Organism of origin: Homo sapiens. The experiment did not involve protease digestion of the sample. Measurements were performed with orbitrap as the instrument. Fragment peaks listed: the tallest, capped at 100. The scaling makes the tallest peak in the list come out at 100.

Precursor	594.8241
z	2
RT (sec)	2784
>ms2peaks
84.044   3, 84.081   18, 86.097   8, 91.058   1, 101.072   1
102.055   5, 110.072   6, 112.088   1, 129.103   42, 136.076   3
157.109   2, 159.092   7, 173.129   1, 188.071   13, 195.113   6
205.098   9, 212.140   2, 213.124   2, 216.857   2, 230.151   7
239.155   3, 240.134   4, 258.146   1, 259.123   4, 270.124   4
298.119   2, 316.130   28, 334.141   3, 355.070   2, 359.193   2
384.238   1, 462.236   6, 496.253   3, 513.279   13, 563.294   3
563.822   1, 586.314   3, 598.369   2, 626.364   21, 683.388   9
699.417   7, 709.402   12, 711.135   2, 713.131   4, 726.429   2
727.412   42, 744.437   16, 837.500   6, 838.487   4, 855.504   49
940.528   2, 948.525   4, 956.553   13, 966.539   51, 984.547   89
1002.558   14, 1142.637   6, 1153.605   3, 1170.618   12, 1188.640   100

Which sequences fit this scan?
1) RVQELTKEW (0.99)

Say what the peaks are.
y1 +W (205.098); y2 +E (334.141); y3 +K (462.236); b3 +RVQ (384.238); b4 +E (513.279); b5 +L (626.364); b6 +T (727.412); b7 +K (855.504); b8 +E (984.547); y2-H2O (316.130); b4-NH3 (496.253); b6-H2O (709.402); b7-H2O (837.500); b7-NH3 (838.487); b8-H2O (966.539); a5 (598.369); a6 (699.417); a8 (956.553); p-NH3++ (586.314); p (1188.640); internal TK-H2O (212.140); internal TK (230.151); internal KE-H2O (240.134); internal KE (258.146); internal TKE (359.193); imm. E-H2O (84.044); imm. K-NH3 (84.081); imm. L/I (86.097); imm. Q (101.072); imm. E (102.055); imm. R-NH3 (112.088); imm. W (159.092)

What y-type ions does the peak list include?
y1, y2 and y3.